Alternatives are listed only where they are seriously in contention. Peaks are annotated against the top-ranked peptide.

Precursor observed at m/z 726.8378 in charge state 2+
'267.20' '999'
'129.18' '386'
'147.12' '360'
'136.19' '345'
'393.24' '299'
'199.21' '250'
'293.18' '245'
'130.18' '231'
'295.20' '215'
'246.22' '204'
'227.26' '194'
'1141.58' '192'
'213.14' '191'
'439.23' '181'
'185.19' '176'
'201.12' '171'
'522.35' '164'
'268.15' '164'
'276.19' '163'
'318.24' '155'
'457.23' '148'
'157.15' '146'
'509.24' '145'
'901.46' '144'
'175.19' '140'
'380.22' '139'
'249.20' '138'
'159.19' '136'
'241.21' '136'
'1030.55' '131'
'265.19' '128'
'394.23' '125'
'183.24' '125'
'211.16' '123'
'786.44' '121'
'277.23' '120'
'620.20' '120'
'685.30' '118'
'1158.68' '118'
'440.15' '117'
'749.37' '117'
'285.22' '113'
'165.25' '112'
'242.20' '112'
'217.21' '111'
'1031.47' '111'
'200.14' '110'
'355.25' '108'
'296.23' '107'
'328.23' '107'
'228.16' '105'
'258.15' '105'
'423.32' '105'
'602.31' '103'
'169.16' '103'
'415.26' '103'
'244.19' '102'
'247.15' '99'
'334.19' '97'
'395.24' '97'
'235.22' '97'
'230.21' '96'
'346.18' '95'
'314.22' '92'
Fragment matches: a2 = 267.20, y1-H2O = 129.18, y1 = 147.12, imm Y = 136.19, y3 = 393.24, b2 = 295.20, y2 = 246.22, y4 = 522.35, y7 = 901.46, y8 = 1030.55, y6 = 786.44, y5 = 685.30, y9 = 1158.68, b3 = 423.32
Putative peptide: FFQEDTYEFVK (prob. 99%)
Mods: none; Monoisotopic mass: 1451.6609 Da; Mass error: +0.1 ppm; Explained intensity: 36%; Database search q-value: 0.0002; Source protein: Uncharacterized protein LOC551566 (LOC551566, A0A7M7L9E6); Position in protein: 53-63; Precursor neutral mass: 1451.661 Da

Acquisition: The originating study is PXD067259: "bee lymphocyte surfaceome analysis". The material is from Apis mellifera. Sample conditions: material: hemocytes; extract: cell-surface tryptic shaving peptides. Digestion protease: trypsin. The spectra come from Orbitrap Exploris 240, and fragmentation was by HCD. Fragment m/z values are accurate only to about 0.5.